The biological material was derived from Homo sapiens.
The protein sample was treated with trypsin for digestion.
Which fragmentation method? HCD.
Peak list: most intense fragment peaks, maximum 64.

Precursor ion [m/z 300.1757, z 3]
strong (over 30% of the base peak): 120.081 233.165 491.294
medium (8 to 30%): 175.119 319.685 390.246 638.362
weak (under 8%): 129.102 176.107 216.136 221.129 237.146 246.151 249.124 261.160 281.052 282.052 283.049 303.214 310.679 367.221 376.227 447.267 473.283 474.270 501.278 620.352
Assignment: FLFTSKR
Conf.: high
Other possibilities: none found
PTMs: none | Calculated mass: 897.5072 Da | Mass error: -2.2 ppm | Share of listed intensity explained: 92% | Bonds covered: 6 of 6 | Protein: Diphthine methyltransferase (DPH7, Q9BTV6) | Protein's organism: Homo sapiens | Precursor neutral mass: 897.505 Da | Order not fixed by the main ion series: none
Peak assignments:
120.081,imm(F)
491.294,y4
233.165,a2
390.246,y3
175.119,y1
319.685,y5 2+
638.362,y5
221.129,int(FT-CO)
261.160,b2
376.227,y6 2+
310.679,y5-H2O 2+
246.151,y4 2+
249.124,int(FT)
367.221,y6-H2O 2+
620.352,y5-H2O
473.283,y4-H2O
303.214,y2
474.270,y4-NH3
216.136,int(SK)
237.146,y4-H2O 2+